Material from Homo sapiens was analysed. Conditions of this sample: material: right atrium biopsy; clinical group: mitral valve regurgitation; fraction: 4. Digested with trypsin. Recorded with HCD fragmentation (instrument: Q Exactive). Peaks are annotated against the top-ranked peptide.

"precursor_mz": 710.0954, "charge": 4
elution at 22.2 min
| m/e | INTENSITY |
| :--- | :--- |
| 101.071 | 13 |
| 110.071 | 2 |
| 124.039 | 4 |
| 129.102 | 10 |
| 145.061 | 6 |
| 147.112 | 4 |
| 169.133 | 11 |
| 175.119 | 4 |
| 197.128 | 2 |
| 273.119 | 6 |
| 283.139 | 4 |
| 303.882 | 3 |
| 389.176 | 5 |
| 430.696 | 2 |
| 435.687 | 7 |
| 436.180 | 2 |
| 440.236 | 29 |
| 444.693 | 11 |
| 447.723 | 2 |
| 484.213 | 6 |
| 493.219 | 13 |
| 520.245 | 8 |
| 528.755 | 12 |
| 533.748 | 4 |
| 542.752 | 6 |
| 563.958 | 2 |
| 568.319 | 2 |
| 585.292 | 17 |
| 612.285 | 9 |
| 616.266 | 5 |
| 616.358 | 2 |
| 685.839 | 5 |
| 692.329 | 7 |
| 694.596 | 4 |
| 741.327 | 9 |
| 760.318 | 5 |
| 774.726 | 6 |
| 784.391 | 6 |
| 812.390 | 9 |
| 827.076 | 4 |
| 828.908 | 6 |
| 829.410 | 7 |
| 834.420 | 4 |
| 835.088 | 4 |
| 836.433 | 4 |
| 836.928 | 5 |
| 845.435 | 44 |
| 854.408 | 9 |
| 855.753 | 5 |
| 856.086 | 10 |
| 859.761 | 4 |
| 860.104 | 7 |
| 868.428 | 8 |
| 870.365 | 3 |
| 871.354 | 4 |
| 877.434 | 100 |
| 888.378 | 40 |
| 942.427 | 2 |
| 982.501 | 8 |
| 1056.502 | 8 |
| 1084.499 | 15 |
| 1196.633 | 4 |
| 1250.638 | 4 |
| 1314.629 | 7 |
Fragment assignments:
* 101.071 = immonium Q
* 110.071 = immonium H
* 145.061 = b2
* 169.133 = internal PV-CO
* 175.119 = y1
* 197.128 = internal PV
* 273.119 = b3
* 283.139 = internal PGQ
* 435.687 = b8-H2O++
* 436.180 = b8-NH3++
* 440.236 = y4
* 444.693 = b8++
* 484.213 = b9-H2O++
* 493.219 = b9++
* 533.748 = b10-H2O++
* 542.752 = b10++
* 585.292 = y16+++
* 612.285 = y6
* 741.327 = y7
* 760.318 = b7
* 828.908 = y15++
* 829.410 = y15++ M+1
* 845.435 = y16-CH4SO++
* 854.408 = y8
* 855.753 = y23+++
* 856.086 = y23+++ M+1
* 868.428 = y16-H2O++
* 870.365 = b8-H2O
* 871.354 = b8-NH3
* 877.434 = y16++
* 888.378 = b8
* 982.501 = y9
* 1056.502 = a10
* 1084.499 = b10
* 1196.633 = y11
Peptide: SGQSEDRQPVPGQQM[Oxidation]TLKIEGDHGAR - good
Modified residues: oxidation on M15 | Elemental formula: C115H189N39O43S | Calculated monoisotopic mass: 2836.3522 Da | Error: +0.1 ppm | Matched intensity: 76% | Bond coverage: 14 of 25 | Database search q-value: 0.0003 | Taxon: Homo sapiens | Neutral mass: 2836.352 Da